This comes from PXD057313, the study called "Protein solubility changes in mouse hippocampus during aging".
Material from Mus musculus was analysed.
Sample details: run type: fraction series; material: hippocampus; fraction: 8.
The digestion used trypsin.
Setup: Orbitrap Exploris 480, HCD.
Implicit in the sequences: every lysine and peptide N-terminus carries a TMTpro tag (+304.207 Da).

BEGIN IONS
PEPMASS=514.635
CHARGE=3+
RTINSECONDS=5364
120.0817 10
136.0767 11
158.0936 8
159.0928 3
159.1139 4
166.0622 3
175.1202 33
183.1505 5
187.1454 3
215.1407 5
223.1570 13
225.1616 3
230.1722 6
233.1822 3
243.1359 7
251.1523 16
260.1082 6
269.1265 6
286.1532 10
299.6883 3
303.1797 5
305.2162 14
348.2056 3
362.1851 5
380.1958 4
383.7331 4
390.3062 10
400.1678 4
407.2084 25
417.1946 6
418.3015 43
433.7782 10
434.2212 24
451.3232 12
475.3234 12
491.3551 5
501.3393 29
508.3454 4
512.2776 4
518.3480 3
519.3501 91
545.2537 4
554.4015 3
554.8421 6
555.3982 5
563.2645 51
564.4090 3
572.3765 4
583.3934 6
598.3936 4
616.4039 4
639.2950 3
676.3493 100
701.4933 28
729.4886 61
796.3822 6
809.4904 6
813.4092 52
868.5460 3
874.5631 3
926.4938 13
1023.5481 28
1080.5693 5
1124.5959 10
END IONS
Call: LTPLHLEMQR - high
PTMs: only the fixed ones | Molecular formula: C62[13C]7H117N17[15N]2O18S | Taxon: Mus musculus | Neutral mass: 1540.883 Da | Order not fixed by the main ion series: none
Assignments:
175.1202: y1
303.1797: y2
434.2212: y3
563.2645: y4
676.3493: y5
813.4092: y6
407.2084: y6++
926.4938: y7
1023.5481: y8
512.2776: y8++
1124.5959: y9
418.3015: b1
519.3501: b2
616.4039: b3
729.4886: b4
433.7782: b5++
554.8421: b7++
158.0936: y1-NH3
286.1532: y2-NH3
417.1946: y3-NH3
545.2537: y4-H2O
796.3822: y6-NH3
501.3393: b2-H2O
598.3936: b3-H2O
390.3062: a1
491.3551: a2
701.4933: a4
215.1407: internal LE-CO
223.1570: internal LH-CO
243.1359: internal LE
251.1523: internal LH
260.1082: internal MQ
348.2056: internal PLH
362.1851: internal HLE-H2O
380.1958: internal HLE
305.2162: cleaved tag